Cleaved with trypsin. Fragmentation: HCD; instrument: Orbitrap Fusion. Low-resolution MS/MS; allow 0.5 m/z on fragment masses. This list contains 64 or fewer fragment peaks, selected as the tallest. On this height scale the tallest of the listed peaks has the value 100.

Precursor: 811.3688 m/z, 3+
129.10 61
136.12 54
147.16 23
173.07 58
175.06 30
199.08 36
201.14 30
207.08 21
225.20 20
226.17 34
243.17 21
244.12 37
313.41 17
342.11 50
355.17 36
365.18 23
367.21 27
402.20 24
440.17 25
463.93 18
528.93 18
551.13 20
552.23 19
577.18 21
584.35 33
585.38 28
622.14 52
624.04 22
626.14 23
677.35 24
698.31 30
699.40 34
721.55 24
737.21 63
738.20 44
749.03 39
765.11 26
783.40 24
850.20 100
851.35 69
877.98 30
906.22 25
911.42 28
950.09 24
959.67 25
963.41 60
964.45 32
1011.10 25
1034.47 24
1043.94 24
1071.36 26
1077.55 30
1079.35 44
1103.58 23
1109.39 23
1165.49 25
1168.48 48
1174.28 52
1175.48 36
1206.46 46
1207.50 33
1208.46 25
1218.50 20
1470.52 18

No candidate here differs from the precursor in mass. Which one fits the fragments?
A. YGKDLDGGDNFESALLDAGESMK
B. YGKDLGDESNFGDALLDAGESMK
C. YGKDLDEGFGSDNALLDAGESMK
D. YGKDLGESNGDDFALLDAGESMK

The answer is B, YGKDLGDESNFGDALLDAGESMK. The counts of b and y ions that match are 16 for A, 20 for B, 17 for C and 16 for D.

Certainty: 99%
Ions assigned: 136.12 (Imm-Y) | 147.16 (y1) | 175.06 (b3++) | 365.18 (y3) | 551.13 (y5) | 577.18 (b5) | 622.14 (y6) | 677.35 (y13++) | 737.21 (y7) | 850.20 (y8) | 851.35 (y8 isotope) | 906.22 (b17++) | 963.41 (y9) | 964.45 (y9 isotope) | 1034.47 (y10 or b20++) | 1079.35 (b10) | 1206.46 (y12) | 1207.50 (y12 isotope)